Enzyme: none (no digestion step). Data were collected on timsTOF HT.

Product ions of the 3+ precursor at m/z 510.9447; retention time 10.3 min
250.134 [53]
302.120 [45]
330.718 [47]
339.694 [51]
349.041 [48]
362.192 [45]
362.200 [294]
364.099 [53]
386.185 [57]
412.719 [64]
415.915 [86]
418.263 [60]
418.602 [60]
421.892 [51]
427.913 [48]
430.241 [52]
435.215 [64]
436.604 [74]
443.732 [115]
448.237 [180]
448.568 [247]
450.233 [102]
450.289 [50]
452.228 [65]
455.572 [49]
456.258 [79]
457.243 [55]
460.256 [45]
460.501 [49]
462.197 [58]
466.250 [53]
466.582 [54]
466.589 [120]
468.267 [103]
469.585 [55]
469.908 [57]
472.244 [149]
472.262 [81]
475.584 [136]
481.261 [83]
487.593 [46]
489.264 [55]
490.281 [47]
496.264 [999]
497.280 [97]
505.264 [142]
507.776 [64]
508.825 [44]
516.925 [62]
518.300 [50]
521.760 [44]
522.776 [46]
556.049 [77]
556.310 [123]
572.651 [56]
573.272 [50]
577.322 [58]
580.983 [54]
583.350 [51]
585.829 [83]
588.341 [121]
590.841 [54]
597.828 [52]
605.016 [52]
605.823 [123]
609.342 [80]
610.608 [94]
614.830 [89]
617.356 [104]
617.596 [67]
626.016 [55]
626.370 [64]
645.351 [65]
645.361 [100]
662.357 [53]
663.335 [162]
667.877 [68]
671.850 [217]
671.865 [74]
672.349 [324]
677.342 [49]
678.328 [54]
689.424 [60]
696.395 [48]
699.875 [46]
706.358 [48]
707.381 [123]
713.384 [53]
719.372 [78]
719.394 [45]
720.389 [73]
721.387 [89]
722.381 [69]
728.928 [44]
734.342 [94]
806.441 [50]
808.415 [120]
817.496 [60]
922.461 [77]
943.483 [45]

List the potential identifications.
TRTHINYGVKGDVA - very likely, 90%

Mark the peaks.
b6^2 = 362.200, b7-NH3^2 = 435.215, b7^2 = 443.732, a4 = 468.267, b8^2 = 472.244, y5 = 489.264, b4 = 496.264, parent-NH3^3 = 505.264, b10^2 = 585.829, y6 = 588.341, b11-NH3^2 = 605.823, b5 = 609.342, y7 = 645.361, b12-NH3^2 = 663.335, b12^2 = 671.850, b12^2 iso1 = 672.349, b6-NH3 = 706.358, b13^2 = 721.387, y8 = 808.415, y9 = 922.461, b8 = 943.483